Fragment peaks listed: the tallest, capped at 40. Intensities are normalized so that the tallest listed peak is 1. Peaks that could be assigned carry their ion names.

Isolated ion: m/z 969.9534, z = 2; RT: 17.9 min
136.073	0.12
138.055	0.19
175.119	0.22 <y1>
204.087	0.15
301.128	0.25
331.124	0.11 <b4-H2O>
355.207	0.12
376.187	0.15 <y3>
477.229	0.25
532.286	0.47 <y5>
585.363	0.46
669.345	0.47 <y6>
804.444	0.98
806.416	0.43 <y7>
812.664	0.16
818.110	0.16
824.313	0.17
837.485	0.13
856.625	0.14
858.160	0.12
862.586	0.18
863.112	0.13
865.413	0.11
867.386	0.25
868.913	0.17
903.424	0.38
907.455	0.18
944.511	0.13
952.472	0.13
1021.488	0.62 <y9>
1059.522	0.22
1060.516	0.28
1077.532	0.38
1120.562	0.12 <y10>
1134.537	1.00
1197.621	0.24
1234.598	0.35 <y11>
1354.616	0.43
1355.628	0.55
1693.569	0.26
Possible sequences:
  SSSSENLNVSQHHGVNSR	0.90
Modified residues: none; Formula: C76H123N29O31; Monoisotopic mass: 1937.8940 Da; Mass error: -0.9 ppm; Matched intensity: 26%; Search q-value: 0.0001; Measured neutral mass: 1937.892 Da; Residues whose order the peaks leave open: S1-L7, S10-Q11, G14-V15, N16-S17

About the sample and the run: The specimen is from Schistosoma mansoni. Recorded for this sample: material: male head; time: adult, 45 days after mouse infection; sex: male. Protein digestion was performed with trypsin.